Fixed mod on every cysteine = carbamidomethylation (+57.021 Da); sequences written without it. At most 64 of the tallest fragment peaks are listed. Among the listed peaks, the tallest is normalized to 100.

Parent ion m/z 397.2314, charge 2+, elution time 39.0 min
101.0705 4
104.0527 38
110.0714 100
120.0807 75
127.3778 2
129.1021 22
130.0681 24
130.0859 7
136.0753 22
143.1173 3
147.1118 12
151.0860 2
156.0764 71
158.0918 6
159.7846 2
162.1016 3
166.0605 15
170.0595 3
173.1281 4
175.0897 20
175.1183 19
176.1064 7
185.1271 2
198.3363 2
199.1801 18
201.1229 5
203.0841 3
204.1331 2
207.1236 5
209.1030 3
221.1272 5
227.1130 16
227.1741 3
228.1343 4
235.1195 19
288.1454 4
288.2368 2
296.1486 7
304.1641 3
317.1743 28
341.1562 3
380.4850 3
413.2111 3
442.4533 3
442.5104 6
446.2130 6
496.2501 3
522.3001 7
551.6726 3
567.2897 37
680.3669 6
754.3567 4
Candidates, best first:
1. LLASSFR (prob. 0.90)
Mods: none
Precursor mass error: -1.4 ppm
Matched intensity: 25%
Bond coverage: 4 of 6
Source protein: M3 family oligoendopeptidase (HMPREF9195_00011, A0AA87THH3)
Precursor neutral mass: 792.448 Da
Order taken from the database: S4-F6
Fragment annotation:
101.0705 4 n/a
104.0527 38 n/a
110.0714 100 n/a
120.0807 75 imm F
127.3778 2 n/a
129.1021 22 n/a
130.0681 24 n/a
130.0859 7 n/a
136.0753 22 n/a
143.1173 3 n/a
147.1118 12 n/a
151.0860 2 n/a
156.0764 71 n/a
158.0918 6 y_1-NH3
159.7846 2 n/a
162.1016 3 n/a
166.0605 15 n/a
170.0595 3 n/a
173.1281 4 n/a
175.0897 20 n/a
175.1183 19 y_1
176.1064 7 n/a
185.1271 2 n/a
198.3363 2 n/a
199.1801 18 a_2
201.1229 5 n/a
203.0841 3 n/a
204.1331 2 n/a
207.1236 5 n/a
209.1030 3 n/a
221.1272 5 n/a
227.1130 16 n/a
227.1741 3 b_2
228.1343 4 n/a
235.1195 19 n/a
288.1454 4 n/a
288.2368 2 n/a
296.1486 7 n/a
304.1641 3 n/a
317.1743 28 n/a
341.1562 3 n/a
380.4850 3 n/a
413.2111 3 n/a
442.4533 3 n/a
442.5104 6 n/a
446.2130 6 n/a
496.2501 3 y_4
522.3001 7 n/a
551.6726 3 n/a
567.2897 37 y_5
680.3669 6 y_6
754.3567 4 n/a

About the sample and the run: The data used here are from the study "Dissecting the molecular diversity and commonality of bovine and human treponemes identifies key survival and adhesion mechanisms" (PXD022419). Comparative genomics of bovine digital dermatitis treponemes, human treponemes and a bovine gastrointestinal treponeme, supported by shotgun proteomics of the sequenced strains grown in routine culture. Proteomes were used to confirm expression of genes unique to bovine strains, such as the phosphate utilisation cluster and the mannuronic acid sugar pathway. Cell pellets lysed in SDS/DTT with heating and sonication, FASP digestion with trypsin, desalted; nanoLC on a 50 cm C18 column with a 90 min gradient; Q Exactive data-dependent top-10 HCD. Recorded for this sample: material: cell pellet. The proteins had been digested by trypsin. Mass spectrometer used: Q Exactive.